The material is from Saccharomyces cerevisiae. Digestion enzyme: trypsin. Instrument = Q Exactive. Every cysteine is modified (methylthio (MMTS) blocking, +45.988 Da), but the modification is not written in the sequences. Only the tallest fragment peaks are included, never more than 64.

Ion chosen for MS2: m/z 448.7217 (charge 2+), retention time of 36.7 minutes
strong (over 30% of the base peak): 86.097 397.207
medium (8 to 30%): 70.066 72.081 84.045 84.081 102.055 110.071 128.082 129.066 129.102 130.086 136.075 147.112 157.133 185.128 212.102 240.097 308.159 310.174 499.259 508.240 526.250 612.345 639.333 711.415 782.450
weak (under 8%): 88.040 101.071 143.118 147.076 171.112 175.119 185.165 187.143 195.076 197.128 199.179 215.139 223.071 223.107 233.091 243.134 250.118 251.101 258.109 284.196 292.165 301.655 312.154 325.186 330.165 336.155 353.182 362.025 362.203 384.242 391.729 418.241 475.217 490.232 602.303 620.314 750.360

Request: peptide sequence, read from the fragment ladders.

Precursor (2+) at m/z 448.7217: neutral mass 895.429 Da.

From a start of water plus a proton (19.018), the y ions read from the C-terminal end:
y1 147.112: +128.094 = K
y2 310.174: +163.062 = Y
y3 397.207: +87.033 = S
y4 526.250: +129.043 = E
y5 639.333: +113.083 = L/I
End of the y ladder to MH+: 257.10 = a gap (could be A + W, or E + Q, in either order)

Partial sequence: <257.10>LESYK. L = Leu or Ile.

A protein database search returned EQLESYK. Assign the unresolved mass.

The gap of 257.10 is EQ, calculated 257.101.
The whole peptide comes to 895.429 Da, against 895.429 measured.

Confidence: firm
Fragment assignments: [(84.05, "Imm-E-H2O"), (84.08, "Imm-K-NH3"), (86.10, "Imm-L/I"), (101.07, "Imm-Q"), (102.06, "a1"), (129.10, "y1-H2O"), (130.09, "y1-NH3"), (136.08, "Imm-Y"), (147.11, "y1"), (215.14, "int LE-CO"), (223.11, "int SY-CO"), (233.09, "int SY-H2O"), (240.10, "b2-H2O"), (243.13, "int LE"), (251.10, "int SY"), (258.11, "b2"), (292.17, "y2-H2O"), (310.17, "y2"), (312.15, "int LES-H2O"), (330.17, "int LES"), (353.18, "b3-H2O"), (397.21, "y3"), (508.24, "y4-H2O"), (526.25, "y4"), (639.33, "y5"), (750.36, "y6-NH3")]
Another precursor seems to contribute: IAVLHGGTK [z=2] - b2 185.13, b3 284.20, y4 362.20, y5 499.26, y6 612.35, y7 711.42, y8 782.45